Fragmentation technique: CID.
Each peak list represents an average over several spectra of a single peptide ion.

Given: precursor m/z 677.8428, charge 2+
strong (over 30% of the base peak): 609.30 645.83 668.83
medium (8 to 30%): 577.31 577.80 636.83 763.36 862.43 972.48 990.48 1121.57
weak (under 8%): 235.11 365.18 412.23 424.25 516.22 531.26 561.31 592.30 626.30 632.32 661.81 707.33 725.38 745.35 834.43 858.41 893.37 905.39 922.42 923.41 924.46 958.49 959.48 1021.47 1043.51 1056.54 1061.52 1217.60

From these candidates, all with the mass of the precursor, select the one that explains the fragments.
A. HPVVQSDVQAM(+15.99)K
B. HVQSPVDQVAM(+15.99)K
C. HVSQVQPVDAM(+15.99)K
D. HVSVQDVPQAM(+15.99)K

(A)
Matches among the b and y ions: 14 for A, 9 for B, 6 for C and 7 for D.

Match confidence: 0.99
Peak labels: 668.83 -> precursor-H2O^2 | 645.83 -> precursor-CH4SO^2 | 609.30 -> y11^2 | 763.36 -> b7 | 577.80 -> y11-CH4SO^2 iso1 | 990.48 -> b9 | 577.31 -> y11-CH4SO^2 | 972.48 -> b9-H2O | 862.43 -> b8 | 235.11 -> b2 | 365.18 -> y3 | 922.42 -> y8 | 1021.47 -> y9 | 592.30 -> y5 | 424.25 -> PVVQ internal | 1061.52 -> b10 | 1217.60 -> y11 | 745.35 -> b7-H2O | 923.41 -> y8 iso1 | 858.41 -> y8-CH4SO | 531.26 -> b10^2 | 1056.54 -> y10-CH4SO | 834.43 -> a8 | 626.30 -> PVVQSD internal | 561.31 -> b5 | 707.33 -> y6 | 905.39 -> y8-NH3 | 1043.51 -> b10-H2O